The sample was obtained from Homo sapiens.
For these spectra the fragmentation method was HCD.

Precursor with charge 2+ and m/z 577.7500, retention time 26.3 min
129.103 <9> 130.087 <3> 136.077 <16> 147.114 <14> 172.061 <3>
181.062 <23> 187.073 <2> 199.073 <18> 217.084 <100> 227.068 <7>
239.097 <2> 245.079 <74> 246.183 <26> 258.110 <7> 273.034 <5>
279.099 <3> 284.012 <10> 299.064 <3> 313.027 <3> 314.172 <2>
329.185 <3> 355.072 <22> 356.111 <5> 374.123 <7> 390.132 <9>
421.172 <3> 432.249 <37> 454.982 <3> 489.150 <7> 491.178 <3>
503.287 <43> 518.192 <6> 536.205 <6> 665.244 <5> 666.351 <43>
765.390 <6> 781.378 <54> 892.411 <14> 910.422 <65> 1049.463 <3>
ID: DEEDYAGEVK
Est. probability: 99%
Mods: none; Matched intensity: 80%; Backbone bonds with an ion: 7 of 9; Order not fixed by the main ion series: D1-E2, G7-E8
Fragment ions:
a2	217.084
b2	245.079
y8	910.422
y7	781.378
y5	503.287
y6	666.351
y4	432.249
y2	246.183
imm(Y)	136.077
y1	147.114
y8-H2O	892.411
y1-H2O	129.103
b3	374.123
int AGE	258.110
b4	489.150
b2-H2O	227.068
b3-H2O	356.111
int YAGE	421.172
y1-NH3	130.087
int DY	279.099
int GE	187.073